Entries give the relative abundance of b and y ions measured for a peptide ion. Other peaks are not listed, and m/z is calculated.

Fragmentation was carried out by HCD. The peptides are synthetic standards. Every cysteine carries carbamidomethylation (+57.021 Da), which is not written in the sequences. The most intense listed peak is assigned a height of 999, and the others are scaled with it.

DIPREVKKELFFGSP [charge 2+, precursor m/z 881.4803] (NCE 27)
116.071 24 y(1)+
678.388 72 b(11)++
710.383 43 b(6)+
751.922 227 b(12)++
767.425 57 y(13)++
780.433 145 b(13)++
823.949 999 b(14)++
823.967 999 y(14)++
838.478 41 b(7)+
966.573 28 b(8)+
1208.700 39 b(10)+
1355.768 22 b(11)+

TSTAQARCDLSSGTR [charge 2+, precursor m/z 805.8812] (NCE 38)
175.119 418 y(1)+
189.087 109 b(2)+
333.188 91 y(3)+
361.172 59 b(4)+
420.220 114 y(4)+
507.252 117 y(5)+
620.336 999 y(6)+
895.394 320 y(8)+
991.426 727 b(9)+
1104.510 70 b(10)+

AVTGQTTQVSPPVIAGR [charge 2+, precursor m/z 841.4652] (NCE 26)
171.113 60 b(2)+
175.119 32 y(1)+
232.140 101 y(2)+
272.160 46 b(3)+
303.178 176 y(3)+
329.182 21 b(4)+
416.262 136 y(4)+
457.241 86 b(5)+
512.301 11 y(10)++
515.330 12 y(5)+
558.288 105 b(6)+
612.383 60 y(6)+
613.349 10 y(12)++
659.336 44 b(7)+
677.378 22 y(13)++
705.889 12 y(14)++
709.436 856 y(7)+
756.412 74 y(15)++
787.394 123 b(8)+
796.468 999 y(8)+
805.947 11 y(16)++
886.463 177 b(9)+
895.536 450 y(9)+
973.495 127 b(10)+
1023.595 304 y(10)+
1124.642 340 y(11)+
1225.690 288 y(12)+
1266.669 21 b(13)+
1353.749 21 y(13)+
1379.753 20 b(14)+
1410.770 43 y(14)+
1450.790 16 b(15)+
1511.818 29 y(15)+

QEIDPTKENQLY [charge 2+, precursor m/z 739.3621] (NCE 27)
182.081 322 y(1)+
258.108 857 b(2)+
295.165 414 y(2)+
371.193 351 b(3)+
397.706 27 y(6)++
486.219 284 b(4)+
496.756 164 y(8)++
528.254 193 b(9)++
537.267 71 y(4)+
554.269 23 y(9)++
583.272 272 b(5)+
592.283 424 b(10)++
648.825 232 b(11)++
666.309 153 y(5)+
684.320 107 b(6)+
794.404 267 y(6)+
812.415 115 b(7)+
895.452 57 y(7)+
941.457 46 b(8)+
992.505 999 y(8)+
1055.500 129 b(9)+
1107.532 467 y(9)+
1183.559 202 b(10)+
1220.616 329 y(10)+
1296.643 23 b(11)+
1349.658 34 y(11)+

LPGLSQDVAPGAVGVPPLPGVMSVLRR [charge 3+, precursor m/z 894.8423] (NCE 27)
175.119 64 y(1)+
211.144 111 b(2)+
268.166 255 b(3)+
315.706 10 y(5)++
381.250 213 b(4)+
468.282 68 b(5)+
507.797 180 y(9)++
596.340 73 b(6)+
612.866 40 y(11)++
661.392 916 y(12)++
710.927 24 y(13)++
711.367 124 b(7)+
739.437 117 y(14)++
788.971 61 y(15)++
810.436 139 b(8)+
824.490 30 y(16)++
853.001 37 y(17)++
881.473 261 b(9)+
901.527 999 y(18)++
937.046 513 y(19)++
986.580 264 y(20)++
1014.588 31 y(9)+
1035.547 26 b(11)+
1044.093 221 y(21)++
1106.584 35 b(12)+
1108.123 153 y(22)++
1151.639 427 y(23)++
1205.652 17 b(13)+
1208.181 29 y(24)++
1236.691 231 y(25)++
1254.704 17 b(26)++
1262.674 26 b(14)+
1285.218 31 y(26)++
1321.777 58 y(12)+
1361.742 124 b(15)+

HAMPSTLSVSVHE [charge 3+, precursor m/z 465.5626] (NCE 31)
148.060 21 y(1)+
209.103 327 b(2)+
285.119 999 y(2)+
285.648 24 y(5)++
340.144 541 b(3)+
384.188 124 y(3)+
413.200 19 b(8)++
437.197 25 b(4)+
471.220 538 y(4)+
524.229 90 b(5)+
528.272 18 y(10)++
570.288 267 y(5)+
625.276 380 b(6)+
657.320 688 y(6)+
738.360 63 b(7)+
770.404 80 y(7)+
825.392 21 b(8)+

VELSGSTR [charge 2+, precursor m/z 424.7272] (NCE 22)
175.119 18 y(1)+
229.118 714 b(2)+
254.130 9 y(5)++
310.672 83 y(6)++
342.202 92 b(3)+
363.199 10 y(3)+
375.193 17 y(7)++
420.220 417 y(4)+
429.234 31 b(4)+
507.252 404 y(5)+
620.336 999 y(6)+
749.379 144 y(7)+

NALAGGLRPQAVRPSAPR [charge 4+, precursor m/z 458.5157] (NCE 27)
175.119 18 y(1)+
186.087 125 b(2)+
299.171 95 b(3)+
370.208 11 b(4)+
412.242 13 y(11)+++
430.241 12 y(4)+
449.937 13 y(12)+++
468.944 48 y(13)+++
487.951 422 y(14)+++
511.630 999 y(15)+++
527.294 21 y(5)+
539.809 27 y(10)++
549.325 935 y(16)+++
573.004 124 y(17)+++
731.423 24 y(14)++